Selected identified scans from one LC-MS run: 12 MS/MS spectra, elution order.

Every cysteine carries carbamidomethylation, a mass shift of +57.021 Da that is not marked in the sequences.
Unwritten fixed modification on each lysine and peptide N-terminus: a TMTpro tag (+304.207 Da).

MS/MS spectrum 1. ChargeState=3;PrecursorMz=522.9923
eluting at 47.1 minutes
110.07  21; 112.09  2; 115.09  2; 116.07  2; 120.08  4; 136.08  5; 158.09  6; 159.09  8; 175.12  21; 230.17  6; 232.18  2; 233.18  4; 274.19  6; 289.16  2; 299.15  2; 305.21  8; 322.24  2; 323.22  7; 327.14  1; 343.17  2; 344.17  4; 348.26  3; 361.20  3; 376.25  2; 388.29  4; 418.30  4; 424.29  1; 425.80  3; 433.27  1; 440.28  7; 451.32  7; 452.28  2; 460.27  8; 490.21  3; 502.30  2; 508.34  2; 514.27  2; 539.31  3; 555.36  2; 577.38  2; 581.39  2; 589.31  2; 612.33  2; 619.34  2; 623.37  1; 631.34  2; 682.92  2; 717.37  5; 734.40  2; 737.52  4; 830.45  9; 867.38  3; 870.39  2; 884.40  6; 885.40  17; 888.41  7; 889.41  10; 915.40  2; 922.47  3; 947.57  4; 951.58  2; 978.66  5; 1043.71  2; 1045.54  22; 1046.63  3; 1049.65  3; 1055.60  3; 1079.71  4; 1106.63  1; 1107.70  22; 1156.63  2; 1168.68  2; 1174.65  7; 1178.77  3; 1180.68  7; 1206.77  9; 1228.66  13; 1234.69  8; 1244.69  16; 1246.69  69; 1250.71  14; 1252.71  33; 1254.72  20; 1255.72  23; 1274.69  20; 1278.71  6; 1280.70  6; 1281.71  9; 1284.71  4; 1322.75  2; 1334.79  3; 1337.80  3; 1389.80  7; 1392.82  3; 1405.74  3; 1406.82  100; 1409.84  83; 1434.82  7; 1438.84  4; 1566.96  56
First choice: KIQEVWR
Estimated confidence: 90%
Interpreted peaks:
175.12,y1+
361.20,y2+
460.27,y3+
589.31,y4+
717.37,y5+
830.45,y6+
737.52,b1+
425.80,b2++
978.66,b3+
1107.70,b4+
1206.77,b5+
158.09,y1-NH3+
344.17,y2-NH3+
1079.71,a4+
1178.77,a5+
1566.96,precursor+
112.09,imm R-NH3
159.09,imm W
305.21,whole tag

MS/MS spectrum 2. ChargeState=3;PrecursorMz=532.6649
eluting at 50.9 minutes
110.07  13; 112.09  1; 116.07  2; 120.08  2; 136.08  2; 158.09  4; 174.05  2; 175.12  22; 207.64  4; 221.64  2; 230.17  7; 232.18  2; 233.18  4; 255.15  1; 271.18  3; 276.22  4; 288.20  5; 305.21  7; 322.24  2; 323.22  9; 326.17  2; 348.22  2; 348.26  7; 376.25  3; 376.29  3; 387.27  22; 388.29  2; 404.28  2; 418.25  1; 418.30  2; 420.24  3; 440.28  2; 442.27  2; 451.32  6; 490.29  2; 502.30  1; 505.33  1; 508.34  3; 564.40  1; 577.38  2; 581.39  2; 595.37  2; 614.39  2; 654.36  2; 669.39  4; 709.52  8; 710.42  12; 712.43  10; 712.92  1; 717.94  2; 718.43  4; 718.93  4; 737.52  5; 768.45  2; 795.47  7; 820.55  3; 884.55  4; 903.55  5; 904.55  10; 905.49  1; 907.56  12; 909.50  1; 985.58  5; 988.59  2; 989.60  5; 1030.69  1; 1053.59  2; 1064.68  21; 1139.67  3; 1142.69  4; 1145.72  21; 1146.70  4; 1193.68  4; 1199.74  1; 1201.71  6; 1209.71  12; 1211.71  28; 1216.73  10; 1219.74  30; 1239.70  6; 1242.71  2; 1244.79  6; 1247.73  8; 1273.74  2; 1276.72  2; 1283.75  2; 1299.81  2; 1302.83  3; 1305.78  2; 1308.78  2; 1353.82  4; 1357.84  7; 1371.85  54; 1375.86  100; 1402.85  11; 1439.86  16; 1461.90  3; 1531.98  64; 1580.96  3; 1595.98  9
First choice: KM(+15.99)PLDVLR
Estimated confidence: 90%
Interpreted peaks:
175.12,y1+
288.20,y2+
387.27,y3+
502.30,y4+
712.43,y6+
737.52,b1+
884.55,b2+
1209.71,b5+
1308.78,b6+
158.09,y1-NH3+
271.18,y2-NH3+
795.47,y7-CH4SO+
820.55,b2-CH4SO+
1030.69,b4-CH4SO+
1145.72,b5-CH4SO+
1244.79,b6-CH4SO+
709.52,a1+
1595.98,precursor+
112.09,imm R-NH3
305.21,whole tag

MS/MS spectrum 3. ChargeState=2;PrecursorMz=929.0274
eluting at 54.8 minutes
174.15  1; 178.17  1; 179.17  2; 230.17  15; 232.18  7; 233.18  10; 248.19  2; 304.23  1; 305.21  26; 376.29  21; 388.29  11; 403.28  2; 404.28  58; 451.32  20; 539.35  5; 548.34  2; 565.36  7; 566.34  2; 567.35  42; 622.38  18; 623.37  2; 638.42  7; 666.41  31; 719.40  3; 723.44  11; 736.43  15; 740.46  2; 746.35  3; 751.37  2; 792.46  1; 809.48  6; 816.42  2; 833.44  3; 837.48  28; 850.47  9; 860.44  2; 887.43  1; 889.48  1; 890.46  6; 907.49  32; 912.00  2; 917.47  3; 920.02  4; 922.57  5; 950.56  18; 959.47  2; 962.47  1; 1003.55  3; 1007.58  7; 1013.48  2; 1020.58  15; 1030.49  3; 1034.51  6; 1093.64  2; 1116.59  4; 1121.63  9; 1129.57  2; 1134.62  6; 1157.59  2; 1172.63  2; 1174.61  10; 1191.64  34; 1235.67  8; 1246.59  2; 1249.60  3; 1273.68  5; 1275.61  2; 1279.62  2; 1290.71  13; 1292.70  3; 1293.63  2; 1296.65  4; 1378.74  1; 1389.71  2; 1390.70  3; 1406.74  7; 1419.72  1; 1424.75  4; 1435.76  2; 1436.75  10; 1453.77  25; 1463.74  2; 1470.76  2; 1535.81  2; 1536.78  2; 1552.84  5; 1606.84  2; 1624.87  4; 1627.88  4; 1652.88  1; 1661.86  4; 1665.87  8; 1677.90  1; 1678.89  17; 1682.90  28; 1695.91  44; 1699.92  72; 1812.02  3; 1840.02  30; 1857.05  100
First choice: VYVGNLGNNGNK
Estimated confidence: 99%
Interpreted peaks:
451.32,y1+
565.36,y2+
622.38,y3+
736.43,y4+
850.47,y5+
907.49,y6+
1020.58,y7+
1134.62,y8+
1191.64,y9+
1290.71,y10+
1453.77,y11+
404.28,b1+
567.35,b2+
666.41,b3+
723.44,b4+
837.48,b5+
950.56,b6+
1007.58,b7+
1121.63,b8+
1235.67,b9+
1292.70,b10+
1406.74,b11+
548.34,y2-NH3+
719.40,y4-NH3+
833.44,y5-NH3+
890.46,y6-NH3+
1003.55,y7-NH3+
1174.61,y9-NH3+
1273.68,y10-NH3+
1436.75,y11-NH3+
1389.71,b11-NH3+
376.29,a1+
539.35,a2+
638.42,a3+
809.48,a5+
922.57,a6+
1093.64,a8+
1378.74,a11+
920.02,precursor-H2O++
1857.05,precursor+
305.21,whole tag

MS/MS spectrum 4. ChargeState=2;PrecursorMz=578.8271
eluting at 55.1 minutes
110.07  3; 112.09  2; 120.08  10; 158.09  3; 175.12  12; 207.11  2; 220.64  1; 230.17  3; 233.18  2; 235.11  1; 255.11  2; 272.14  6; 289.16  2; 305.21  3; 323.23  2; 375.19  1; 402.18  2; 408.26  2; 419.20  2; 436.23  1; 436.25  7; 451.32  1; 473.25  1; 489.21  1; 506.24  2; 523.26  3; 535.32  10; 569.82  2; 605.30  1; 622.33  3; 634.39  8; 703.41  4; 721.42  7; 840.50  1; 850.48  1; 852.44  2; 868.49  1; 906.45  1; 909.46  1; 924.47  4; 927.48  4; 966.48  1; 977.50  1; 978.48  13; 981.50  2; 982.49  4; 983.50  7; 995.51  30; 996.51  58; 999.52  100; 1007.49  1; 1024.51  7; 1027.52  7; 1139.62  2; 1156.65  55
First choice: MVVSFNR
Estimated confidence: 99%
Interpreted peaks:
175.12,y1+
289.16,y2+
436.23,y3+
523.26,y4+
622.33,y5+
436.25,b1+
535.32,b2+
634.39,b3+
721.42,b4+
868.49,b5+
158.09,y1-NH3+
272.14,y2-NH3+
419.20,y3-NH3+
506.24,y4-NH3+
605.30,y5-NH3+
703.41,b4-H2O+
850.48,b5-H2O+
408.26,a1+
840.50,a5+
569.82,precursor-H2O++
1156.65,precursor+
112.09,imm R-NH3
120.08,imm F
305.21,whole tag

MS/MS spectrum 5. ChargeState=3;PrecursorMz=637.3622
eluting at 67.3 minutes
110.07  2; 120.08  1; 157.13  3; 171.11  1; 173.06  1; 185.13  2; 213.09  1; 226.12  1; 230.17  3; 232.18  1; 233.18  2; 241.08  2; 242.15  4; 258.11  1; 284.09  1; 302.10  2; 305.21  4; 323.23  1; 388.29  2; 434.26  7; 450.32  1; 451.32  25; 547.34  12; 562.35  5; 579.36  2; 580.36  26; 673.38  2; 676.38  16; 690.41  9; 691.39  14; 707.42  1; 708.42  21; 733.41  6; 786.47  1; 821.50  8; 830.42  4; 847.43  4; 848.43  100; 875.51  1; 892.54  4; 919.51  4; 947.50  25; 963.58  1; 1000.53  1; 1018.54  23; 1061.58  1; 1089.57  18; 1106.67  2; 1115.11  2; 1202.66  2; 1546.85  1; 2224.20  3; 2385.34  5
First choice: ELEGDVAALQEK
Estimated confidence: 99%
Interpreted peaks:
451.32,y1+
580.36,y2+
708.42,y3+
821.50,y4+
892.54,y5+
963.58,y6+
434.26,b1+
547.34,b2+
676.38,b3+
733.41,b4+
848.43,b5+
947.50,b6+
1018.54,b7+
1089.57,b8+
1202.66,b9+
562.35,y2-H2O+
690.41,y3-H2O+
691.39,y3-NH3+
875.51,y5-NH3+
830.42,b5-H2O+
1000.53,b7-H2O+
919.51,a6+
1061.58,a8+
157.13,AL-CO internal
171.11,VA internal
173.06,GD internal
185.13,AL internal
242.15,LQ internal
258.11,QE internal
284.09,EGD-H2O internal
302.10,EGD internal
305.21,whole tag

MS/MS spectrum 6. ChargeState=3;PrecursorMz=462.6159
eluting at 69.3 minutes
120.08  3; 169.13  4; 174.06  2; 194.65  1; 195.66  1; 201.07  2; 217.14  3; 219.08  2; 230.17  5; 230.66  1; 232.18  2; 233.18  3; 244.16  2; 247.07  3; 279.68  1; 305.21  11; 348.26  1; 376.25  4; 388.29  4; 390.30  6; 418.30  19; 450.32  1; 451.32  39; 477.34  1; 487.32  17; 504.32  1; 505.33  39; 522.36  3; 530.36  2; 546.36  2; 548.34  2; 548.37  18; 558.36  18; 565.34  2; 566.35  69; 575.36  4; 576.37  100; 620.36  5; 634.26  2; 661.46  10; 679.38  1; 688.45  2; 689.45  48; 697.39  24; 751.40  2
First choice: ISALMDK
Estimated confidence: 99%
Interpreted peaks:
451.32,y1+
566.35,y2+
697.39,y3+
418.30,b1+
505.33,b2+
576.37,b3+
689.45,b4+
548.34,y2-H2O+
679.38,y3-H2O+
487.32,b2-H2O+
558.36,b3-H2O+
390.30,a1+
477.34,a2+
548.37,a3+
661.46,a4+
219.08,MD-CO internal
247.07,MD internal
305.21,whole tag

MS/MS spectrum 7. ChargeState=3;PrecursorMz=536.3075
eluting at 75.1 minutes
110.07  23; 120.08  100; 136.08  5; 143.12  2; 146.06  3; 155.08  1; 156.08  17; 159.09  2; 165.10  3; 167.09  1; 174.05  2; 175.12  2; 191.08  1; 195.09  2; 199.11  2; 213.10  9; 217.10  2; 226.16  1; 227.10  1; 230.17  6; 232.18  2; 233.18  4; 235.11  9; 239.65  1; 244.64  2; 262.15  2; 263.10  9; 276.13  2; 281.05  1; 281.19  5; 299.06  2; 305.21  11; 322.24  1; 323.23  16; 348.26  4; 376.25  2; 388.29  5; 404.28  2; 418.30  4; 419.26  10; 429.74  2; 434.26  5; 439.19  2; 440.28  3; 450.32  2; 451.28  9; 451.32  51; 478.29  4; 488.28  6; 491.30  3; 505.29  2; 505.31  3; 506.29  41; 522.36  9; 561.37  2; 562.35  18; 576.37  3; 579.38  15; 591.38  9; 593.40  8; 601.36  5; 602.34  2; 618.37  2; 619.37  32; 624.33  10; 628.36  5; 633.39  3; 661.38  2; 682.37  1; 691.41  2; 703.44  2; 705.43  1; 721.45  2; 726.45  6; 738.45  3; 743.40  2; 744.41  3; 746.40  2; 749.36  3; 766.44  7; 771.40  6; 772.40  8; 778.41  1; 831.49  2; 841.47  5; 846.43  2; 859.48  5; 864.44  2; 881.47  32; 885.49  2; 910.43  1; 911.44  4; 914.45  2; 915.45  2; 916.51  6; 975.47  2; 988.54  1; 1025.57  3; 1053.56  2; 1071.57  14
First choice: NSLFDFQK
Estimated confidence: 99%
Interpreted peaks:
451.32,y1+
226.16,y1++
579.38,y2+
726.45,y3+
841.47,y4+
988.54,y5+
419.26,b1+
506.29,b2+
619.37,b3+
766.44,b4+
881.47,b5+
561.37,y2-H2O+
562.35,y2-NH3+
488.28,b2-H2O+
601.36,b3-H2O+
602.34,b3-NH3+
864.44,b5-NH3+
478.29,a2+
591.38,a3+
738.45,a4+
235.11,FD-CO internal
263.10,FD internal
276.13,FQ internal
120.08,imm F
305.21,whole tag

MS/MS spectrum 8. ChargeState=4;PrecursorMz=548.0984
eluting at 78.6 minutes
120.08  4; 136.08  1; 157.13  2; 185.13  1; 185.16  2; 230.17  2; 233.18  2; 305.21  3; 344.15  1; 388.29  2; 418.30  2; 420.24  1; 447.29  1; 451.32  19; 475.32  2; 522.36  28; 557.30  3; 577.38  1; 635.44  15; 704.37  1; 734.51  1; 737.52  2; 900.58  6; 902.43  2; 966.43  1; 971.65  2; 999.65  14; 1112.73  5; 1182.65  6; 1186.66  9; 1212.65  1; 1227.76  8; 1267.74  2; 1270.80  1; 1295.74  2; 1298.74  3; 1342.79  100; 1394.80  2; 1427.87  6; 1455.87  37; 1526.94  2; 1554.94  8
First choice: KYVLDDLVIAK
Estimated confidence: 99%
Interpreted peaks:
451.32,y1+
522.36,y2+
635.44,y3+
734.51,y4+
737.52,b1+
900.58,b2+
999.65,b3+
1112.73,b4+
1227.76,b5+
1342.79,b6+
1455.87,b7+
1554.94,b8+
971.65,a3+
1427.87,a7+
1526.94,a8+
157.13,IA-CO internal
185.13,IA internal
344.15,LDD internal
136.08,imm Y
305.21,whole tag

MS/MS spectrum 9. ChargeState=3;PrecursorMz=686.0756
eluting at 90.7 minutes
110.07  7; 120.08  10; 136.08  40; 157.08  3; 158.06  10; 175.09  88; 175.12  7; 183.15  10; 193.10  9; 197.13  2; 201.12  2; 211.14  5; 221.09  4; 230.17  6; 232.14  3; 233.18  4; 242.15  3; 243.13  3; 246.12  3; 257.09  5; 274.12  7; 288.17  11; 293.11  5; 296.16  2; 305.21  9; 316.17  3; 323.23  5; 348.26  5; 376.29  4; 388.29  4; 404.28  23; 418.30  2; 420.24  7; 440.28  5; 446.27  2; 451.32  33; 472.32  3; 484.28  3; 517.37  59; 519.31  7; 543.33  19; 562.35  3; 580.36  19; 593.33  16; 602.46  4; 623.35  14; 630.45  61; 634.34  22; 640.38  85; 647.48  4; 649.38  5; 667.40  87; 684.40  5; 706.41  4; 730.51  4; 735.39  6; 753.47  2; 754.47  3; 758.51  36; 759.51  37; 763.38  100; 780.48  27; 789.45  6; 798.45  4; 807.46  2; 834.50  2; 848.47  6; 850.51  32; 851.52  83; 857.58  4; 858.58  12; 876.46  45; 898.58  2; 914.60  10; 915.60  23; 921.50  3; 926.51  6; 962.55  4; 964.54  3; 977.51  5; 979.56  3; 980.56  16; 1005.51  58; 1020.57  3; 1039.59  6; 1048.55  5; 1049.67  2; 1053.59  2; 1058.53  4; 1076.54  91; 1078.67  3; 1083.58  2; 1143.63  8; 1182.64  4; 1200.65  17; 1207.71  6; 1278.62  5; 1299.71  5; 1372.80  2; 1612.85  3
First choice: VLIQVGYEPLPPTIGR
Estimated confidence: 99%
Interpreted peaks:
175.12,y1+
232.14,y2+
446.27,y4+
543.33,y5+
640.38,y6+
753.47,y7+
850.51,y8+
979.56,y9+
404.28,b1+
517.37,b2+
630.45,b3+
758.51,b4+
857.58,b5+
914.60,b6+
623.35,y6-NH3+
376.29,a1+
602.46,a3+
730.51,a4+
296.16,PPT internal
136.08,imm Y
305.21,whole tag

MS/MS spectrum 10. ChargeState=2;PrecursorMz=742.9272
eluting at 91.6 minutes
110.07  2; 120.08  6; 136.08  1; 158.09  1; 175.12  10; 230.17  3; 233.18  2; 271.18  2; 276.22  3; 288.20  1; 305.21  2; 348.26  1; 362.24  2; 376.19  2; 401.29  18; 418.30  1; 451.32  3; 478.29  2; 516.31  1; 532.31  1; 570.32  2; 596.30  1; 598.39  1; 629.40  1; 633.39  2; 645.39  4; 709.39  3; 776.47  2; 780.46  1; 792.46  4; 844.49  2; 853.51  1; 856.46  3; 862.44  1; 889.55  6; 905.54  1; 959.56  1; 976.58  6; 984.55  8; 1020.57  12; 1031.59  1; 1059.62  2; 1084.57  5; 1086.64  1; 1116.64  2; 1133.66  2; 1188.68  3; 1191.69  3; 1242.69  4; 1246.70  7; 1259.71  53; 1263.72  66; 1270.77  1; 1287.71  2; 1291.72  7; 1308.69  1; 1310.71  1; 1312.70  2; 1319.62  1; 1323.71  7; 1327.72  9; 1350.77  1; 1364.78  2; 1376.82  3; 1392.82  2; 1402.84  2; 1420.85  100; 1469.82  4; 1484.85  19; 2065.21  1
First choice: GM(+15.99)SIFLDILR
Estimated confidence: 99%
Interpreted peaks:
175.12,y1+
288.20,y2+
401.29,y3+
516.31,y4+
629.40,y5+
776.47,y6+
889.55,y7+
976.58,y8+
362.24,b1+
596.30,b3+
709.39,b4+
856.46,b5+
1084.57,b7+
158.09,y1-NH3+
271.18,y2-NH3+
959.56,y8-NH3+
1059.62,y9-CH4SO+
532.31,b3-CH4SO+
645.39,b4-CH4SO+
792.46,b5-CH4SO+
905.54,b6-CH4SO+
1020.57,b7-CH4SO+
1133.66,b8-CH4SO+
1484.85,precursor+
120.08,imm F
305.21,whole tag

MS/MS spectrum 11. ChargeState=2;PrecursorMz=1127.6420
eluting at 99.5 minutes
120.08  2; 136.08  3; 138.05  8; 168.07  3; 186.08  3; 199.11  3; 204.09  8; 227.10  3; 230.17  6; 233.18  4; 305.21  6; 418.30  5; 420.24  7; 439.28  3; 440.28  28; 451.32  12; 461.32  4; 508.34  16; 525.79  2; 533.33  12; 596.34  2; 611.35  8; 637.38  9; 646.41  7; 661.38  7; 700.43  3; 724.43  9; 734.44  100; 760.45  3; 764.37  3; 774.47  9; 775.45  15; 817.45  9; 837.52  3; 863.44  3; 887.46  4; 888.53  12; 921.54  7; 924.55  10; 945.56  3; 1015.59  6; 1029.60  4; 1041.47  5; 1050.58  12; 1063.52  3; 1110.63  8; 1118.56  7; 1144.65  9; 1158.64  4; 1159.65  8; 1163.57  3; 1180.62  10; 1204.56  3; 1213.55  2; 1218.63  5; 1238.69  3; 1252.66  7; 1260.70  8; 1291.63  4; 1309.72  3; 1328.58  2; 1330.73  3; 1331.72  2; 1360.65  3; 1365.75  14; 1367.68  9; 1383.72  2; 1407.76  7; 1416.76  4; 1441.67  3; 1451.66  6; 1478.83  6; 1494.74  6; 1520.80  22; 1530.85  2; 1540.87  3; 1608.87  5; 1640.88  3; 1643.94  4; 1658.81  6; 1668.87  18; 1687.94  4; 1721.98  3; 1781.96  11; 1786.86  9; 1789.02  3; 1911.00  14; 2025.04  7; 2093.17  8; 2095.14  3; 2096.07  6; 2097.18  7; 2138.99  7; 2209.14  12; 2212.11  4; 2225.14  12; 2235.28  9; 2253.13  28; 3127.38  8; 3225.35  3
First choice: DILEIGAQWSILCK
Estimated confidence: 99%
Interpreted peaks:
451.32,y1+
611.35,y2+
724.43,y3+
837.52,y4+
924.55,y5+
1110.63,y6+
1238.69,y7+
1309.72,y8+
1608.87,y11+
420.24,b1+
533.33,b2+
646.41,b3+
775.45,b4+
888.53,b5+
945.56,b6+
1144.65,b8+
1330.73,b9+
1530.85,b11+
1643.94,b12+
305.21,whole tag

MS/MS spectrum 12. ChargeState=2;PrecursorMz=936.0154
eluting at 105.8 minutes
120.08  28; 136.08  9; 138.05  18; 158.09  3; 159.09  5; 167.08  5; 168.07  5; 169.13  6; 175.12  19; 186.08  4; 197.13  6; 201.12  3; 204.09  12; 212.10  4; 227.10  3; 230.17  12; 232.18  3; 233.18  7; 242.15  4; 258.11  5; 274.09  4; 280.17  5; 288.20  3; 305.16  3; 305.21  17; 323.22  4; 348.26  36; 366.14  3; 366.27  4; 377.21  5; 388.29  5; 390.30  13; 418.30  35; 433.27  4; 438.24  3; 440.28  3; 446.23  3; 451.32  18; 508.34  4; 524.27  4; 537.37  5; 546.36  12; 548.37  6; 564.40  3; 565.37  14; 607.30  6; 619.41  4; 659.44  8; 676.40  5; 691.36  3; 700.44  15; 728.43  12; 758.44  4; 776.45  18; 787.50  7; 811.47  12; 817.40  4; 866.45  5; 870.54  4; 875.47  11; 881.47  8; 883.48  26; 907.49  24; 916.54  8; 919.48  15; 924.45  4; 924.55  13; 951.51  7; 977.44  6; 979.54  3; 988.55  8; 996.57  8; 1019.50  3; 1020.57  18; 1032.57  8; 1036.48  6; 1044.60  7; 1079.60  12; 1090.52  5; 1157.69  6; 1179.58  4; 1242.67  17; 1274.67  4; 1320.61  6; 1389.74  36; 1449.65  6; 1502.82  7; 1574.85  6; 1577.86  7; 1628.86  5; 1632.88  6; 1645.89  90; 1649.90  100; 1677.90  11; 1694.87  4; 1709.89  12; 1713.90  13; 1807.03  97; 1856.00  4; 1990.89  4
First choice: LFYM(+15.99)IPVFFAFR
Estimated confidence: 99%
Interpreted peaks:
175.12,y1+
883.48,y7+
996.57,y8+
418.30,b1+
565.37,b2+
728.43,b3+
875.47,b4+
988.55,b5+
158.09,y1-NH3+
305.16,y2-NH3+
866.45,y7-NH3+
979.54,y8-NH3+
1079.60,y9-CH4SO+
1242.67,y10-CH4SO+
1389.74,y11-CH4SO+
811.47,b4-CH4SO+
924.55,b5-CH4SO+
390.30,a1+
537.37,a2+
700.44,a3+
120.08,imm F
136.08,imm Y
305.21,whole tag

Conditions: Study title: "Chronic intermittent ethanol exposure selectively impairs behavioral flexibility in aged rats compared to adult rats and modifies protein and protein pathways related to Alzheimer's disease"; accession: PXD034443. The sample analysed here came from Rattus norvegicus. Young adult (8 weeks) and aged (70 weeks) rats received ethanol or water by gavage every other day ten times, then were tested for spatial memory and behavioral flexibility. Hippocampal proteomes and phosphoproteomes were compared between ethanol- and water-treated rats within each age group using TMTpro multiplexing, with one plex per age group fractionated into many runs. Sample details: material: hippocampus; time: aged (70 weeks old at start); tmt mix: ethanol gavage and water gavage rats; fraction: 14. The proteins underwent trypsin digestion. Source instrument: Q Exactive HF.